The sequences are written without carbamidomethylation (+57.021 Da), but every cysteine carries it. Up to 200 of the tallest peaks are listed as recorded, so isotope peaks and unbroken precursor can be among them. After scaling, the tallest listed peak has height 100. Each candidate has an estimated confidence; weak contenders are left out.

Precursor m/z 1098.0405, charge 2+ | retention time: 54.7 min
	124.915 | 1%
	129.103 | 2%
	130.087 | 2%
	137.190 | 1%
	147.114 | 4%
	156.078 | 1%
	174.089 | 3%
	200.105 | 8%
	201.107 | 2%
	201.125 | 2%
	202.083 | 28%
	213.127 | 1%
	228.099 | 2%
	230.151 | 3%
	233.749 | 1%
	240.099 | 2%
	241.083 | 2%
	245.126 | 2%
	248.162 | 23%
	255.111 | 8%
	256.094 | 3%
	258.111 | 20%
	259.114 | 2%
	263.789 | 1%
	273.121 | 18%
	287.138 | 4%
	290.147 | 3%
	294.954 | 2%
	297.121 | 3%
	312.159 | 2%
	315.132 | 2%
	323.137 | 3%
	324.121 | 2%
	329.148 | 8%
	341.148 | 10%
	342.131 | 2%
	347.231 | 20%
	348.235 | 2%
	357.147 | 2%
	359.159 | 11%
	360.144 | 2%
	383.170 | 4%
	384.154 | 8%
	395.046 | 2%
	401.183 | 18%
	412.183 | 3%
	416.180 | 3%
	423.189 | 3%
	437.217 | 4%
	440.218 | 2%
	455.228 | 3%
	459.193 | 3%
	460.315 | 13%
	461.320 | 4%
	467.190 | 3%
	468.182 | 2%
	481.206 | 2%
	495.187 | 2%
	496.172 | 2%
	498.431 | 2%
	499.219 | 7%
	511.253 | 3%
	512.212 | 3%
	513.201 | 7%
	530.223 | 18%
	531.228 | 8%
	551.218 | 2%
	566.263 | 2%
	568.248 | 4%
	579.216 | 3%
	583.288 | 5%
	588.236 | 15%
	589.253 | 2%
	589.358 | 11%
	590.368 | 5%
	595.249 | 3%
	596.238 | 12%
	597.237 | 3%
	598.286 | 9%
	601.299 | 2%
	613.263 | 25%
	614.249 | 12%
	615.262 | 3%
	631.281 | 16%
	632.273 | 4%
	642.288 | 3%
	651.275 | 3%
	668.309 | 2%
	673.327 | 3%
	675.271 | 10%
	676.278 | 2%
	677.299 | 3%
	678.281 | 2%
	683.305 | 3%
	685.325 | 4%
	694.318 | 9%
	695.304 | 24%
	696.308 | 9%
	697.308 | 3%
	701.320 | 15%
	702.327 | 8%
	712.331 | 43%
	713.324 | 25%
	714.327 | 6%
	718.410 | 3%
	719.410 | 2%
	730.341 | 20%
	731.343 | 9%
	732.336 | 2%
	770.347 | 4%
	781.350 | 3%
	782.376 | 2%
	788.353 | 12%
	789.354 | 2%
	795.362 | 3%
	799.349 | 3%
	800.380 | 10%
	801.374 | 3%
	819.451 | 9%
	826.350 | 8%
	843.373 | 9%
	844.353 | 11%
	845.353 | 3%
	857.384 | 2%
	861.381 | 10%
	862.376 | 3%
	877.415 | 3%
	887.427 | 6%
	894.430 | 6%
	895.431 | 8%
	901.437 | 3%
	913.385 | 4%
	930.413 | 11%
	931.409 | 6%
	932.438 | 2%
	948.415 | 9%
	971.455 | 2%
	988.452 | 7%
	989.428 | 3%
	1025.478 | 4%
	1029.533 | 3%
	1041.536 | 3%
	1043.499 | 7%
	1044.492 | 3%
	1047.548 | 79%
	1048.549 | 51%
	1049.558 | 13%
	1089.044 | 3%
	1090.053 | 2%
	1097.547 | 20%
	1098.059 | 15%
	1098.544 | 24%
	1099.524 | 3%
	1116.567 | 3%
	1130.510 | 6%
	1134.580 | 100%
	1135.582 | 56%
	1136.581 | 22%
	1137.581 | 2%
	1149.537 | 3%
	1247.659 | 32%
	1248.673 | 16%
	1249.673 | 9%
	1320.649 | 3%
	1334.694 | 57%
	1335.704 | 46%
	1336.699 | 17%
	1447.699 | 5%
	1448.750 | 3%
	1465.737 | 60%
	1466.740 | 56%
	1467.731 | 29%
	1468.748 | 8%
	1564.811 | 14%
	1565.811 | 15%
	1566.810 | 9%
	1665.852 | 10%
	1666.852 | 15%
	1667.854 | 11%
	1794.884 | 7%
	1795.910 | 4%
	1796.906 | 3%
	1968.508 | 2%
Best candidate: NSAQETVMSLSPMTEEIVTK
Est. probability: 0.99
Mass error: +7.6 ppm
Cleavages seen: 17 of 19
From protein: PiggyBac transposable element-derived protein 1 (PGBD1, Q96JS3)
Residues: 245-264
Protein's organism: Homo sapiens
Observed mass: 2194.066 Da
Order taken from the database: N1-S2, P12-M13
Assignments: y_10 at 1134.580; y_9 at 1047.548; y_13 at 1465.737; y_12 at 1334.694; y_10 M+1 at 1135.582; y_13 M+1 at 1466.740; y_9 M+1 at 1048.549; y_12 M+1 at 1335.704; b_7-H2O at 712.331; y_11 at 1247.659; y_13 M+2 at 1467.731; b_2 at 202.083; b_6-H2O at 613.263; y_2 at 248.162; y_10 M+2 at 1136.581; b_7 at 730.341; internal-QE at 258.111; y_3 at 347.231; b_3 at 273.121; b_5 at 530.223; b_4 at 401.183; y_12 M+2 at 1336.699; y_15 M+1 at 1666.852; internal-PMTEE at 588.236; y_14 M+1 at 1565.811; internal-PMTEEI at 701.320; y_14 at 1564.811; y_4 at 460.315; y_9 M+2 at 1049.558; b_6-NH3 at 614.249; b_8-NH3 at 844.353; y_5 at 589.358; b_9-H2O at 930.413; y_15 M+2 at 1667.854; internal-QET at 359.159; internal-QET-H2O at 341.148; b_8 at 861.381; y_15 at 1665.852; b_7 M+1 at 731.343; y_7 at 819.451; b_9 at 948.415; y_14 M+2 at 1566.810; b_8-H2O at 843.373; b_3-H2O at 255.111; internal-AQE at 329.148; b_5 M+1 at 531.228; internal-AQ at 200.105; b_4-NH3 at 384.154; internal-PMTEEI M+1 at 702.327; b_10-H2O at 1043.499; y_16 at 1794.884; b_5-NH3 at 513.201; b_9-H2O M+1 at 931.409; b_11-H2O at 1130.510; b_4-H2O at 383.170; y_1 at 147.114; y_4 M+1 at 461.320; internal-SAQ at 287.138; y_6 at 718.410; b_8-NH3 M+1 at 845.353; b_5-H2O at 512.212; y_10-H2O at 1116.567; b_3-NH3 at 256.094; internal-PMTE at 459.193; internal-SAQE at 416.180; precursor-H2O++ at 1089.044; a_2 at 174.089; y_9-H2O at 1029.533; y_2-H2O at 230.151; y_1-H2O at 129.103; internal-TEE-H2O at 342.131; y_10 M+3 at 1137.581; internal-TV at 201.125; y_6 M+1 at 719.410; internal-QE-H2O at 240.099; internal-TEE at 360.144; y_3 M+1 at 348.235; a_3 at 245.126; internal-AQ M+1 at 201.107; internal-QE M+1 at 259.114; y_1-NH3 at 130.087

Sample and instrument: Source organism: Homo sapiens. Method used for fragmentation: HCD.